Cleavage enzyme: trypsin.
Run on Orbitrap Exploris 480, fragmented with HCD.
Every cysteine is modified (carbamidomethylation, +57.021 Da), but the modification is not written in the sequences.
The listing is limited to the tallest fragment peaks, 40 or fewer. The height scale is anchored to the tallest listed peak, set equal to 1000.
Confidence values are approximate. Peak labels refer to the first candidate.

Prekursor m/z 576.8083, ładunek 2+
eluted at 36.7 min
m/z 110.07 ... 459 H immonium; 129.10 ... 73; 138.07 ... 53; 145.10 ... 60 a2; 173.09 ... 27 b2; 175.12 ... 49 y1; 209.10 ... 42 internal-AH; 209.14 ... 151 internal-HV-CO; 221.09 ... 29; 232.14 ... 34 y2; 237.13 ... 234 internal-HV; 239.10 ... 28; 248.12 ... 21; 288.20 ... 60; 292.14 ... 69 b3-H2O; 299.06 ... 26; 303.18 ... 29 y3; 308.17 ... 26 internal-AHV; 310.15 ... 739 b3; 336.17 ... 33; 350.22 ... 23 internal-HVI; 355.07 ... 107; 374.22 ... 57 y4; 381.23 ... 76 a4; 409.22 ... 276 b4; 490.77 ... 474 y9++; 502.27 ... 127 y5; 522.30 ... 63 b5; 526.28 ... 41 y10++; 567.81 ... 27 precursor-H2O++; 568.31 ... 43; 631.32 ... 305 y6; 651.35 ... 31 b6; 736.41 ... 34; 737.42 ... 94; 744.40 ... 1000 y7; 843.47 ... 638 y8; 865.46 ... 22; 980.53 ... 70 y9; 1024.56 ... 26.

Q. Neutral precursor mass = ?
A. Result 1151.602 Da; calc: (m/z − 1.00728) × 2.

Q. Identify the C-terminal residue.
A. R (arginine).

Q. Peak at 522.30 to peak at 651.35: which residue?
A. The spacing of 129.05 matches glutamate (E), whose residue mass is 129.04.

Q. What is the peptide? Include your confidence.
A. TAHVIEQAAGR, 99%